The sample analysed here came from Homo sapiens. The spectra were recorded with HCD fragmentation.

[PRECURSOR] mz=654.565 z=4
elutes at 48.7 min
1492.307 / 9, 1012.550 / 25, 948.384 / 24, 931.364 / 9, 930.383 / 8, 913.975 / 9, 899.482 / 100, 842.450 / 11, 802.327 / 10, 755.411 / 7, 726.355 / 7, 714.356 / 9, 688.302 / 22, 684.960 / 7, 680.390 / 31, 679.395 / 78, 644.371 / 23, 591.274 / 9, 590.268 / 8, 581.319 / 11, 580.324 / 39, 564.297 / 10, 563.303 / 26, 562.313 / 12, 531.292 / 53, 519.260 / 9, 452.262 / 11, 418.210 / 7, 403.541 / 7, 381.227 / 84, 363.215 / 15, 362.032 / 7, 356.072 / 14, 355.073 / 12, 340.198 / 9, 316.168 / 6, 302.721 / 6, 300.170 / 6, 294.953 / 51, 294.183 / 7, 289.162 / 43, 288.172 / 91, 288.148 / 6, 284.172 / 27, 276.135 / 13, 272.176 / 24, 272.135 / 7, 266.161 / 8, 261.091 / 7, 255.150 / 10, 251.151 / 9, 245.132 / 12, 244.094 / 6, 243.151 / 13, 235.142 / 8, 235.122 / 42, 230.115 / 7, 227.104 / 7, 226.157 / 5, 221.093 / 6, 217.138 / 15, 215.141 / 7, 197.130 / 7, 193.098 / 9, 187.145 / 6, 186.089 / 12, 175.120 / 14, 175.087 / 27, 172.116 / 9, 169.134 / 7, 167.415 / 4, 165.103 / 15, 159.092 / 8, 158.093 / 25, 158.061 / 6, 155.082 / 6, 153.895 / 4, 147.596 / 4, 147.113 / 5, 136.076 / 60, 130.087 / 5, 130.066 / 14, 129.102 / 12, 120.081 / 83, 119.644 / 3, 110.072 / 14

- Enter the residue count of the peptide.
  Number of residues: 21.

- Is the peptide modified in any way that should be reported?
  Yes, the peptide carries oxidation on M11.

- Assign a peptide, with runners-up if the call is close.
  NRNDRWIQDEM(ox)ELGYVQAPHK (confident, 99%)

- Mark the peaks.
  899.482 (y8+); 381.227 (y3+); 679.395 (y6+); 136.076 (imm. Y); 580.324 (y5+); 284.172 (y2+); 563.303 (y5-NH3+); 1012.550 (y9+); 363.215 (y3-H2O+); 110.072 (imm. H); 129.102 (y1-H2O+); 842.450 (y7+); 452.262 (y4+); 591.274 (b9-NH3++); 340.198 (y6++); 193.098 (b3++); 266.161 (y2-H2O+); 159.092 (imm. W); 147.113 (y1+); 130.087 (y1-NH3+)

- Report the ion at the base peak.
  m/z 899.482 corresponds to y8+, i.e. the last 8 residues (GYVQAPHK), charge 1+.